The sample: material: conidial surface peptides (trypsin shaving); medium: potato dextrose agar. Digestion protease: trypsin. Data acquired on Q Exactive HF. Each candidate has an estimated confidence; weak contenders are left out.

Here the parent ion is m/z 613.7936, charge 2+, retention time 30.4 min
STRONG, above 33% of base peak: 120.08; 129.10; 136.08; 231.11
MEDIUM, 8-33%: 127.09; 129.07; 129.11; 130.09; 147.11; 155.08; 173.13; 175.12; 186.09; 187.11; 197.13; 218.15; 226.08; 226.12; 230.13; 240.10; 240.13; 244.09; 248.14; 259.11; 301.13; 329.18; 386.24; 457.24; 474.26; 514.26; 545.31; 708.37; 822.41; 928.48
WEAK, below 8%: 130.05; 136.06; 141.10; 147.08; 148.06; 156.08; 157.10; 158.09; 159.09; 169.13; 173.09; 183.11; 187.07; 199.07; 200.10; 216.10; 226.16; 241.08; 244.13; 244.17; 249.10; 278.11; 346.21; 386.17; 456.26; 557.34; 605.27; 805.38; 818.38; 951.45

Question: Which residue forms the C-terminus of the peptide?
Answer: The residue is lysine (K).

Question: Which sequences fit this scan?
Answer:
1) QFENYAQQAK (secure)

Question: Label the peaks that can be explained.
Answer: imm. F = 120.08, y1-H2O = 129.10, y1-NH3 = 130.09, imm. Y = 136.08, y1 = 147.11, y2 = 218.15, a2 = 248.14, b2-NH3 = 259.11, y3-NH3 = 329.18, y3 = 346.21, y4-H2O = 456.26, y4-NH3 = 457.24, y4 = 474.26, y5 = 545.31, prec-NH3++ = 605.27, y6 = 708.37, y7-NH3 = 805.38, y7 = 822.41, y8 = 951.45